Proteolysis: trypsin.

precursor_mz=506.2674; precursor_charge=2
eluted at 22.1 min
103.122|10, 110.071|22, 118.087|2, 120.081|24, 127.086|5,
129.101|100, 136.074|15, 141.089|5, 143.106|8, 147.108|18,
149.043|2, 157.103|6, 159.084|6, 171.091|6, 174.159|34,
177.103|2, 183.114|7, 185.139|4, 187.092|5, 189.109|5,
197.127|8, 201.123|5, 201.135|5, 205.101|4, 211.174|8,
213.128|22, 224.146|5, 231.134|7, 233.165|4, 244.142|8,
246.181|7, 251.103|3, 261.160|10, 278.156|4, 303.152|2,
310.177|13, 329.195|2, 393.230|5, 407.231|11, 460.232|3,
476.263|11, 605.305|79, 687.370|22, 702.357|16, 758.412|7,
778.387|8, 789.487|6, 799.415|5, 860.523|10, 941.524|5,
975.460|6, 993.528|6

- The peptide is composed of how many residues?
  It has 9 residues.

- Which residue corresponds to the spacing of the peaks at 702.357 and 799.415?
  The gap equals 97.058 and corresponds to proline (P), which has a residue mass of 97.053.

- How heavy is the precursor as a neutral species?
  1010.520 Da = 2 × (m/z − 1.00728).

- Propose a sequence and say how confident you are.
  RSFDVPPPP
Estimated confidence: 0.95

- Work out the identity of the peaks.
  605.305 is b5; 120.081 is imm. F; 702.357 is b6; 310.177 is y3; 407.231 is y4; 244.142 is b2; 799.415 is b7; 303.152 is b5++

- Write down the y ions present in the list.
  y3 and y4.

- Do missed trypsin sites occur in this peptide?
  Count: 1. Location: after R1.

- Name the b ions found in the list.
  b2, b5, b6 and b7.

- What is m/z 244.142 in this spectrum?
  mz=244.142; ion=b2; description=the first 2 residues (RS), charge 1+